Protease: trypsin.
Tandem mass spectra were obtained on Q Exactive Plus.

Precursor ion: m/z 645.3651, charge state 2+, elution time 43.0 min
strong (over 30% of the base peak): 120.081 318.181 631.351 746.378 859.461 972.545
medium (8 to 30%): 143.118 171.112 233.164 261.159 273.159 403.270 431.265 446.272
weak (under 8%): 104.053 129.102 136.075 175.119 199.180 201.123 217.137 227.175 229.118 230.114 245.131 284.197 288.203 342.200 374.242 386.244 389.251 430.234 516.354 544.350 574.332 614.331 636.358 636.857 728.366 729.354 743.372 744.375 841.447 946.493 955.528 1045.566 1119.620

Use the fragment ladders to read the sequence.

The 2+ precursor at m/z 645.3651 corresponds to a neutral mass of 1288.716 Da.

y series, C-terminal residue first, counted from water plus a proton (19.018):
y1 175.119: +156.101 = R
y2 288.203: +113.084 = L/I
y3 389.251: +101.048 = T
y4 446.272: +57.021 = G
y5 574.332: +128.060 = Q
y6 631.351: +57.019 = G
y7 746.378: +115.027 = D
y8 859.461: +113.083 = L/I
y9 972.545: +113.084 = L/I
y10 1119.620: +147.075 = F
Last y -> MH+ (whole peptide): 170.10 = a gap (could be A + V, or G + L/I, in either order)

b series read N-terminus first; origin at a proton (1.007):
b2 171.112: +170.105 = a gap (could be A + V, or G + L/I, in either order)
b3 318.181: +147.069 = F
b4 431.265: +113.084 = L/I
b5 544.350: +113.085 = L/I

What the steps support is <170.105>FLLDGQGTLR; they leave the rest open. L = Leu or Ile.

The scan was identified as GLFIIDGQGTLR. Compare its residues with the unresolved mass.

170.105 = GL (calculated 170.106)
Peptide mass: 1288.714 Da (calculated).

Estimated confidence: 0.99
Assigned peaks: 120.081 (imm(F)), 143.118 (a2), 171.112 (b2), 175.119 (y1), 199.180 (int(II-CO)), 201.123 (int(ID-CO)), 227.175 (int(II)), 229.118 (int(ID)), 233.164 (int(LF-CO)), 261.159 (int(LF)), 288.203 (y2), 318.181 (b3), 342.200 (int(IID)), 374.242 (int(LFI)), 389.251 (y3), 403.270 (a4), 430.234 (y8^2), 431.265 (b4), 446.272 (y4), 516.354 (a5), 544.350 (b5), 574.332 (y5), 614.331 (y6-NH3), 631.351 (y6), 636.358 (precursor-H2O^2), 636.857 (precursor-H2O^2 isotope), 728.366 (y7-H2O), 729.354 (y7-NH3), 746.378 (y7), 841.447 (y8-H2O), 859.461 (y8), 955.528 (y9-NH3), 972.545 (y9), 1119.620 (y10)